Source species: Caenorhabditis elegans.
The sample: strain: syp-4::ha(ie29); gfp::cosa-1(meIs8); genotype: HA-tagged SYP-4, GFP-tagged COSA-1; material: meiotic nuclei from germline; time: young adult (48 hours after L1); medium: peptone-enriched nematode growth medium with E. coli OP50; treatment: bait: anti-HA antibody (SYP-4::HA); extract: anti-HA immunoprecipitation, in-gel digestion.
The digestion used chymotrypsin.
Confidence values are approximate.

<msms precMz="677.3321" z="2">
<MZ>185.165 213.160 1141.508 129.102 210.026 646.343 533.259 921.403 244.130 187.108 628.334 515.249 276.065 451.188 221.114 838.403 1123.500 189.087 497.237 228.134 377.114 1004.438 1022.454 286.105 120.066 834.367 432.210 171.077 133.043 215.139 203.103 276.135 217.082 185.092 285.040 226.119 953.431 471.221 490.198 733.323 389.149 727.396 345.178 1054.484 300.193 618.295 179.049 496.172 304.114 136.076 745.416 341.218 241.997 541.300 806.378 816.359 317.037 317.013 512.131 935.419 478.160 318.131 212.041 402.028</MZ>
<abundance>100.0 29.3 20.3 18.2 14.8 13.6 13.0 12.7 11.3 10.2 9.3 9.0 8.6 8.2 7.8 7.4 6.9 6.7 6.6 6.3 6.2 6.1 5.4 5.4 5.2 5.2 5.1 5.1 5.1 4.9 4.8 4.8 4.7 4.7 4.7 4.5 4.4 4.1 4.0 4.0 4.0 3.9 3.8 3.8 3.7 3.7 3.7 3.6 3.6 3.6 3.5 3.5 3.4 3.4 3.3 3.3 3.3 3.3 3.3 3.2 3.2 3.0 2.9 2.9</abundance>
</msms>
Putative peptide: LVSTDKTLC[Carbamidomethyl]DTT
Confidence: 0.99
Modified residues: carbamidomethylation on C9; Molecular formula: C55H96N14O23S; Calculated monoisotopic mass: 1352.6493 Da; Intensity explained: 60%; Bond coverage: 8 of 11; Organism: Caenorhabditis elegans; Order not shown by the fragments: L1-V2, K6-T7, C9-D10
Explained peaks: 120.066 [y(1)], 133.043 [Imm-C(cam)], 171.077 [ST-H2O internal], 185.165 [a(2)], 187.108 [VS internal], 189.087 [ST internal], 203.103 [y(2)-H2O], 213.160 [b(2)], 215.139 [TL internal], 217.082 [TD internal], 221.114 [y(2)], 244.130 [DK internal], 276.065 [C[Carbamidomethyl]D internal], 286.105 [STD-H2O internal], 300.193 [b(3)], 304.114 [STD internal], 318.131 [y(3)-H2O], 345.178 [TDK internal], 377.114 [C[Carbamidomethyl]DT internal], 389.149 [LC[Carbamidomethyl]D internal], 432.210 [STDK internal], 478.160 [y(4)-H2O], 490.198 [TLC[Carbamidomethyl]D internal], 496.172 [y(4)], 727.396 [b(7)-H2O], 745.416 [b(7)], 838.403 [y(7)], 935.419 [y(8)-H2O], 953.431 [y(8)], 1054.484 [y(9)], 1123.500 [y(10)-H2O], 1141.508 [y(10)]